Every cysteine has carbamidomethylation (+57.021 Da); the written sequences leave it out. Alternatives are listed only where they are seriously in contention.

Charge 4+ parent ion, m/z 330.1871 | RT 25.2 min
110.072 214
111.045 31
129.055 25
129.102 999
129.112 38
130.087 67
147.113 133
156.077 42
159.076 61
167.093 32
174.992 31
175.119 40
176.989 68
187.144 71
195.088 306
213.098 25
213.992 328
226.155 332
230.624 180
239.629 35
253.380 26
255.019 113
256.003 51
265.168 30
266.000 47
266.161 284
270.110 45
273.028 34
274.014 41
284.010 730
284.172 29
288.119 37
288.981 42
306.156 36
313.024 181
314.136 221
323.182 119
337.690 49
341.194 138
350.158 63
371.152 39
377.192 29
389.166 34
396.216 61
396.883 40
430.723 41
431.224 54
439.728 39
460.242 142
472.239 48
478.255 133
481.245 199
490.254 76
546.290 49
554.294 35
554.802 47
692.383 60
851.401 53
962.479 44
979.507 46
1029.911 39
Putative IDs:
1. LPKTGETIHGHK (0.99)
PTMs: none
Elemental formula: C58H96N18O17
Precursor error: -0.6 ppm
Cleavages seen: 8 of 11
Protein: Ribokinase (RBKS, Q9H477)
Species: Homo sapiens
Precursor neutral mass: 1316.719 Da
Stretches of unproven order: L1-P2, G5-E6, T7-I8
Peak labels: y1 +K at 147.11; y2 +H at 284.17; y3 +G at 341.19; y4 +H at 478.26; y4 2+ at 239.63; y6 +TI at 692.38; y8 2+ +GE at 439.73; y9 +T at 979.51; y9 2+ at 490.25; y10 2+ +K at 554.29; y1-H2O at 129.10; y1-NH3 at 130.09; y2-H2O at 266.16; y3-H2O at 323.18; y4-H2O at 460.24; y6-H2O 2+ at 337.69; y8-H2O 2+ at 430.72; y9-NH3 at 962.48; y9-H2O 2+ at 481.25; internal TGE-H2O at 270.11; internal TGE at 288.12; internal TGET at 389.17; immonium H at 110.07

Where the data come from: The sample was sourced from Homo sapiens. The digesting enzyme was trypsin. The technique used to fragment the peptides was HCD.